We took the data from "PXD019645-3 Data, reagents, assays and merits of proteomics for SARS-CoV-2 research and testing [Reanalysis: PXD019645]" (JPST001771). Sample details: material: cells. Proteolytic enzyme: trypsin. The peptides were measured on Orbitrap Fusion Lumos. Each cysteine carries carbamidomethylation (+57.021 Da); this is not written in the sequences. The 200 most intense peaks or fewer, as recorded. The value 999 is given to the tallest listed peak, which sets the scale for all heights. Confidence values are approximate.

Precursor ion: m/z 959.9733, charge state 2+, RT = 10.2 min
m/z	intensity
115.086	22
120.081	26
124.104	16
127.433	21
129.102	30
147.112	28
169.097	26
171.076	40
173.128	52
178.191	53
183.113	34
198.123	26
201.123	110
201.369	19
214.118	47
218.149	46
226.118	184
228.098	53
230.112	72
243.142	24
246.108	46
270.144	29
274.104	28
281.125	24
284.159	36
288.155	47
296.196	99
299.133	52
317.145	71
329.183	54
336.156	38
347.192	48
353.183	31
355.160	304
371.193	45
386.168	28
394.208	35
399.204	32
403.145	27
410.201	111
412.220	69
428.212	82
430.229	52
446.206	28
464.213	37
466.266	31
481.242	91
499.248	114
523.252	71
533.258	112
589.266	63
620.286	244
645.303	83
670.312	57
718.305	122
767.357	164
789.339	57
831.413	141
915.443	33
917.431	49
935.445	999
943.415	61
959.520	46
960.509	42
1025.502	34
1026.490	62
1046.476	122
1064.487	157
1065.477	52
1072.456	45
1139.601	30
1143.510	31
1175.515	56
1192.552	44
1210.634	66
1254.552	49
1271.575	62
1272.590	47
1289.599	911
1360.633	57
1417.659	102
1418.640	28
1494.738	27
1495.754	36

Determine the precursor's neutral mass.
Mass (neutral) 1917.932 Da, computed as (m/z − 1.00728) × 2.

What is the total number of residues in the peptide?
A total of 19 residues.

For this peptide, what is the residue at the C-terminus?
Lysine (K)

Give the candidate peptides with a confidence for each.
LSLSTGAPQEPAFSGEEAK (high)

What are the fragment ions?
ion	m/z
y9+	935.45
y12+	1289.60
int(PQE)	355.16
y6+	620.29
int(PQ)	226.12
y7+	767.36
y10+	1064.49
y10-H2O+	1046.48
y5+	533.26
b2+	201.12
y14+	1417.66
b3-H2O+	296.20
y12++	645.30
int(TGA)	230.11
int(PQEPA)	523.25
int(STGA)	317.15
y13+	1360.63
y11-NH3+	1175.52
y3-H2O+	329.18
int(STG-H2O)	228.10
a2+	173.13
y9-H2O+	917.43
y3+	347.19
int(SLS)	288.16
y2+	218.15
int(STG)	246.11
y11+	1192.55
b2-H2O+	183.11
y1-H2O+	129.10
int(SLS-H2O)	270.14
y1+	147.11
int(SGE)	274.10
int(SGEE)	403.15
int(AP)	169.10
int(PQ-CO)	198.12
imm(F)	120.08

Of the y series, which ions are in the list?
y1, y2, y3, y5, y6, y7, y9, y10, y11, y12, y13 and y14.